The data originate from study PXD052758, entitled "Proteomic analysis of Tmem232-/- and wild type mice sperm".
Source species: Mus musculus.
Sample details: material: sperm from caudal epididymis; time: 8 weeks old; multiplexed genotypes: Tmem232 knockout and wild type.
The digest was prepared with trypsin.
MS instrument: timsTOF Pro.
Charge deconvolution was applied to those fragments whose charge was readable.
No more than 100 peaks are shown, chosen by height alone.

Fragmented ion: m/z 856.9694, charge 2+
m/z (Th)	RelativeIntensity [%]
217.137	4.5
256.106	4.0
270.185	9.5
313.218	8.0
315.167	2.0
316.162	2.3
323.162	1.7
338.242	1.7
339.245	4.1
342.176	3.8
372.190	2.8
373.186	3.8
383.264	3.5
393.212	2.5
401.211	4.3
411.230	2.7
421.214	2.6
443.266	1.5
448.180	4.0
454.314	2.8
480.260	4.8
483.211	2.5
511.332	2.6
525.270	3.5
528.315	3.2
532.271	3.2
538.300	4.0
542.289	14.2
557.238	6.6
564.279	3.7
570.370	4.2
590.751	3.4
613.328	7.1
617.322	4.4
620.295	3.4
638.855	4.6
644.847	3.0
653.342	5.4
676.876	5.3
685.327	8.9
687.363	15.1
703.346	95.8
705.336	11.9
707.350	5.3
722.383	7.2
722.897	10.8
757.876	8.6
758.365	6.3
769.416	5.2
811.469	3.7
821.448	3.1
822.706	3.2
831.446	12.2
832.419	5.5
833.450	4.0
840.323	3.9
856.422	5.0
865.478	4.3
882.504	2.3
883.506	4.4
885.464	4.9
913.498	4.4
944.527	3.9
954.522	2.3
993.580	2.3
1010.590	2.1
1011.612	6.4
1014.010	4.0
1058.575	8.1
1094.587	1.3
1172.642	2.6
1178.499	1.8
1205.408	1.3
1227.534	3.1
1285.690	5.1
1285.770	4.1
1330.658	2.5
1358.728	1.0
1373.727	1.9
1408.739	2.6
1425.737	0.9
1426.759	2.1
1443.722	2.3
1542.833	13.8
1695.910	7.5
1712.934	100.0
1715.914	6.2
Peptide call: GLVASNLNLKPGEC(cam)LK
Estimated confidence: 99%
Modifications: carbamidomethylation on C14
Explained intensity: 55%
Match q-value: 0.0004
Precursor neutral mass: 1711.924 Da
Assignments: 270.185 -> b3, 315.167 -> internal SNL, 342.176 -> internal NLN, 372.190 -> internal VASN, 525.270 -> b6-NH3, 542.289 -> b6, 557.238 -> internal PGEC(cam)L, 638.855 -> b13-NH3^2, 685.327 -> y6-H2O, 703.346 -> y6, 722.383 -> y13^2, 769.416 -> b8, 831.446 -> y7, 865.478 -> b9-NH3, 882.504 -> b9, 944.527 -> y8, 993.580 -> b10-NH3, 1010.590 -> b10, 1058.575 -> y9, 1285.690 -> y11, 1425.737 -> y13-H2O, 1426.759 -> y13-NH3, 1542.833 -> y14, 1712.934 -> precursor